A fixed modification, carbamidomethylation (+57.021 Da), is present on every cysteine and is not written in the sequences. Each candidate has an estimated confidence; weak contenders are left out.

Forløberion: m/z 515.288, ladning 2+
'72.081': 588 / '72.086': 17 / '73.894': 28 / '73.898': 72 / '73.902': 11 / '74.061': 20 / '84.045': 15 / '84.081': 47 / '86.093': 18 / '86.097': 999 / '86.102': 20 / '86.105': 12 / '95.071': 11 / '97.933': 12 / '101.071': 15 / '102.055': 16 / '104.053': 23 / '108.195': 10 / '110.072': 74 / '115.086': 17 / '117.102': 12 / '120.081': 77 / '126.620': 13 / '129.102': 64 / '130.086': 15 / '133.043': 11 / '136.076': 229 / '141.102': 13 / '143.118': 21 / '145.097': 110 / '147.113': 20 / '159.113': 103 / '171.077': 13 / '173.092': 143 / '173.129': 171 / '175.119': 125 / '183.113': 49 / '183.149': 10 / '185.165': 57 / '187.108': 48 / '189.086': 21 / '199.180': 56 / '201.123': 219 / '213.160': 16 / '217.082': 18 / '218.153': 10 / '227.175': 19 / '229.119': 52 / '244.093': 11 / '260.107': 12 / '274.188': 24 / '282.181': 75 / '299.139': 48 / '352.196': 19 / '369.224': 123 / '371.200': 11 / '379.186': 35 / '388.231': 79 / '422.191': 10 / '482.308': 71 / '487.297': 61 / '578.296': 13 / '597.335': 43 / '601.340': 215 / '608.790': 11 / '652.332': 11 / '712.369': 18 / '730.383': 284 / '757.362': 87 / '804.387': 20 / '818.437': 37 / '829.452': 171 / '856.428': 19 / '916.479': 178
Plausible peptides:
* ISVENVNVR (prob. 99%)
Modified residues: none
Elemental formula: C43H76N14O15
Matched intensity: 65%
Bonds covered: 8 of 8
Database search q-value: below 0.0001
Species: Nematostella vectensis
Precursor neutral mass: 1028.561 Da
Matched peaks:
72.081  immonium V
84.045  immonium E-H2O
86.097  immonium L/I
102.055  immonium E
159.113  int. SV-CO
173.129  a2
175.119  y1
183.113  b2-H2O
187.108  int. SV
201.123  b2
229.119  int. VE
244.093  int. EN
274.188  y2
282.181  b3-H2O
371.200  y3-NH3
388.231  y3
487.297  y4
601.340  y5
712.369  y6-H2O
730.383  y6
829.452  y7
916.479  y8

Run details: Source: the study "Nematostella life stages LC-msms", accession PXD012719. The sample was taken from Nematostella vectensis. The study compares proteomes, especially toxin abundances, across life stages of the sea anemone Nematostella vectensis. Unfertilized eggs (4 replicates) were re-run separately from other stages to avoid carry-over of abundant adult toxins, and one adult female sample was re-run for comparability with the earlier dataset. Digestion enzyme: trypsin. Spectra were recorded on Q Exactive using HCD fragmentation.